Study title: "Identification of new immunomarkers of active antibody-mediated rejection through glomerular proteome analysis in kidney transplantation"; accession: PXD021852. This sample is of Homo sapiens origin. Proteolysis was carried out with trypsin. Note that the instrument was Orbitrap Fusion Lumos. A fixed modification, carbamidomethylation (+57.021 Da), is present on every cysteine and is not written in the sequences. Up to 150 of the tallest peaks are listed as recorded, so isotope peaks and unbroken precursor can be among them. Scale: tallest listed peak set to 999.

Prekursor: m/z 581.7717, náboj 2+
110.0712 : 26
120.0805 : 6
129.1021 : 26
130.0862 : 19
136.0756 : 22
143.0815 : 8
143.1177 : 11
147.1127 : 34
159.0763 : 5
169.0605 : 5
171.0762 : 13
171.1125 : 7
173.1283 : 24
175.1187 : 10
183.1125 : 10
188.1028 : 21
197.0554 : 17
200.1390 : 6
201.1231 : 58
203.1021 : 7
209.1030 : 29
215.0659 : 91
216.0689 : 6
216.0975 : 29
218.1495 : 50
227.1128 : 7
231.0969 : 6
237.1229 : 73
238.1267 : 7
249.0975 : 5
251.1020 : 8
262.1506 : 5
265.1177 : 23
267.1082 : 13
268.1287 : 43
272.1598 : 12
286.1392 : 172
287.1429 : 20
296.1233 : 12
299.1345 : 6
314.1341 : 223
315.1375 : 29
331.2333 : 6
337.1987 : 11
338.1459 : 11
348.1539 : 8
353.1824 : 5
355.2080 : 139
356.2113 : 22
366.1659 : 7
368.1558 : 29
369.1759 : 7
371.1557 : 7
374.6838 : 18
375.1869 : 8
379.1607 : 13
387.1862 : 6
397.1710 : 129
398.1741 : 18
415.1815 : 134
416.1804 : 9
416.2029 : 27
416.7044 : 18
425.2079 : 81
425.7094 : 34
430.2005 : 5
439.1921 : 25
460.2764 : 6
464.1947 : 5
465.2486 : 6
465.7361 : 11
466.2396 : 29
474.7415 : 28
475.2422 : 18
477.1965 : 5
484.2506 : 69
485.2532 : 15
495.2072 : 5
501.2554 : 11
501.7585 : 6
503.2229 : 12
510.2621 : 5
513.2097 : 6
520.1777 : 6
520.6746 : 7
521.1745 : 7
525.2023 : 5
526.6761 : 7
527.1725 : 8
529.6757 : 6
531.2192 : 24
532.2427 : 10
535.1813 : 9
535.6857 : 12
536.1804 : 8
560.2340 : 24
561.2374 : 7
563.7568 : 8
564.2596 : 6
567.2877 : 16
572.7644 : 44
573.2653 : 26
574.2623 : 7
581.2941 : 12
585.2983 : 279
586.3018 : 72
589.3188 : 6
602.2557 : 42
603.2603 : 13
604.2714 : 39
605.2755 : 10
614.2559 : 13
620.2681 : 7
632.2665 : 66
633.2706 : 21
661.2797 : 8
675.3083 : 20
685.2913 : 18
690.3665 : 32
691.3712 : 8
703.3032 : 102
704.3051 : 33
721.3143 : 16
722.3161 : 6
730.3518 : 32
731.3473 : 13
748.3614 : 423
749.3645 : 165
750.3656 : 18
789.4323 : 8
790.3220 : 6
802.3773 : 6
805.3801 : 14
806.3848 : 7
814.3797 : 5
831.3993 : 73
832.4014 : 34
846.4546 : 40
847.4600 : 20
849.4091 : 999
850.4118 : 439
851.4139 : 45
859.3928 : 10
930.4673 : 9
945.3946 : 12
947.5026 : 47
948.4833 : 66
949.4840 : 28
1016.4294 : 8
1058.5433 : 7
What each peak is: y1 +K (147.1127); y2 +A (218.1495); y3 +H (355.2080); y4 +E (484.2506); y5 +T (585.2983); y6 +Y (748.3614); y6++ (374.6838); y7 +T (849.4091); y7++ (425.2079); y8 +V (948.4833); y8++ (474.7415); y9++ +A (510.2621); b2 +[Formyl]-DA (215.0659); b3 +V (314.1341); b4 +T (415.1815); b8 (945.3946); b9 +A (1016.4294); y1-H2O (129.1021); y1-NH3 (130.0862); y2-H2O (200.1390); y2-NH3 (201.1231); y3-H2O (337.1987); y4-H2O (466.2396); y5-H2O (567.2877); y6-H2O (730.3518); y7-H2O (831.3993); y7-H2O++ (416.2029); y8-H2O (930.4673); y8-H2O++ (465.7361); y9-H2O++ (501.2554); b2-H2O (197.0554); b3-H2O (296.1233); b4-H2O (397.1710); b5-H2O (560.2340); b6-H2O (661.2797); b7-H2O (790.3220); b8-H2O++ (464.1947); a3 (286.1392); a4 (387.1862); p-H2O++ (572.7644); AV-CO internal (143.1177); AV internal (171.1125); TE-CO internal (203.1021); HA internal (209.1030); TE internal (231.0969); TY-CO internal (237.1229); EH-H2O internal (249.0975); TY internal (265.1177); EH internal (267.1082); AVT internal (272.1598); EHA internal (338.1459); TYT-H2O internal (348.1539); TYT internal (366.1659); TEH internal (368.1558); TEHA internal (439.1921); TYTE internal (495.2072); YTEH internal (531.2192); imm. H (110.0712); imm. Y (136.0756); b2 13C (216.0689); TY-CO internal 13C (238.1267); a3 13C (287.1429); b3 13C (315.1375); y3 13C (356.2113); y6++ 13C (375.1869); b4-H2O 13C (398.1741); y7-H2O++ 13C (416.7044); y7++ 13C (425.7094); y8++ 13C (475.2422); y4 13C (485.2532); y9-H2O++ 13C (501.7585); b5-H2O 13C (561.2374); p-H2O++ 13C (573.2653); y5 13C (586.3018); y6 13C (749.3645); y6 13C2 (750.3656); y7-H2O 13C (832.4014); y7 13C (850.4118); y7 13C2 (851.4139); y8 13C (949.4840)
Candidate: [Formyl]-DAVTYTEHAK
Certainty: 90%
Alternatives: none found
Mods: formylation on the N-terminus; Calculated mass: 1161.5302 Da; Mass error: -1.2 ppm; Matched intensity: 82%; Bonds covered: 9 of 9; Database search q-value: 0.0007; From protein: Histone H4 (H4C1, P62805); Protein positions: 69-78; Taxon: Homo sapiens; Observed mass: 1161.529 Da; Order not shown by the fragments: none